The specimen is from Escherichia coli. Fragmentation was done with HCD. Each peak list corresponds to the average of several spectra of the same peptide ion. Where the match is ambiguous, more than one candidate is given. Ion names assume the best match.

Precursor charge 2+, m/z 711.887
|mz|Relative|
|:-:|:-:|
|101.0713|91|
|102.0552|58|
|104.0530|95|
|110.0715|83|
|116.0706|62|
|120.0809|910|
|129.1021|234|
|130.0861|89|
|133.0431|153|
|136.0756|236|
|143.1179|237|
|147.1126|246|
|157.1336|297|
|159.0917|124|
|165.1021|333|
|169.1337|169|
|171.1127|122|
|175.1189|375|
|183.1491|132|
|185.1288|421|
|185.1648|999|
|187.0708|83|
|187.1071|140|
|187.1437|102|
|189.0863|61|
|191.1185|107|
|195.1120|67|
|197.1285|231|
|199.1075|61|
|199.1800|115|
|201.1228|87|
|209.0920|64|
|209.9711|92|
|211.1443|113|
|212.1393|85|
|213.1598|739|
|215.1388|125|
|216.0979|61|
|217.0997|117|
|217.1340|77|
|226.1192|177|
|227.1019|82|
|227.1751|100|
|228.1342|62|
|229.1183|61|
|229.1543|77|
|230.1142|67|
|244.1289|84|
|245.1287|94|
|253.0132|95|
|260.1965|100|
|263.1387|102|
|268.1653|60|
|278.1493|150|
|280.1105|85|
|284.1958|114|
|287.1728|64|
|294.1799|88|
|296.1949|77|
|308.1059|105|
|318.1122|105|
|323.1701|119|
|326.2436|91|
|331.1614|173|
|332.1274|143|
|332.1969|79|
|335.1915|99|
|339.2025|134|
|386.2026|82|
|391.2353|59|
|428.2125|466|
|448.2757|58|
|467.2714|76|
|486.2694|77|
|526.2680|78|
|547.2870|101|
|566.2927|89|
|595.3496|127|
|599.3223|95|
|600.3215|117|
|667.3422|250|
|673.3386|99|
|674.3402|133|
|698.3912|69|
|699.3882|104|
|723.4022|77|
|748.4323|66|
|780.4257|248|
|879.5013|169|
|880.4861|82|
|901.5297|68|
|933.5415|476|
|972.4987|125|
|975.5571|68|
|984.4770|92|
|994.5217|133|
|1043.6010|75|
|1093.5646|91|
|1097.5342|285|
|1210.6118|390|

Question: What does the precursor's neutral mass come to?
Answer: The calculation (m/z − 1.00728) × 2 returns 1421.759 Da.

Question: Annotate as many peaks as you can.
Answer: y1+ 175.1189, y4+ 566.2927, y5+ 667.3422, y6+ 780.4257, y7+ 879.5013, y8+ 994.5217, y9+ 1097.5342, y10+ 1210.6118, b2+ 213.1598, b3+ 326.2436, y3-NH3+ 386.2026, b5-H2O+ 526.2680, a2+ 185.1648, int(CDV) 318.1122, int(LCD) 332.1274, Imm-E 102.0552, Imm-Y 136.0756

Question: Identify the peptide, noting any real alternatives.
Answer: LVLCDVLTYVER
Probability correct: 0.99
Could also be: -

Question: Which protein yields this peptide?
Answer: Cytosol aminopeptidase (pepA, P68767), residues 357 to 368.

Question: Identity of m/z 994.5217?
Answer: Assignment for m/z 994.5217: y8+, i.e. the last 8 residues (DVLTYVER), charge 1+.

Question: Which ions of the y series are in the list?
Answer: y1, y4, y5, y6, y7, y8, y9 and y10.

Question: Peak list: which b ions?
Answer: b2 and b3.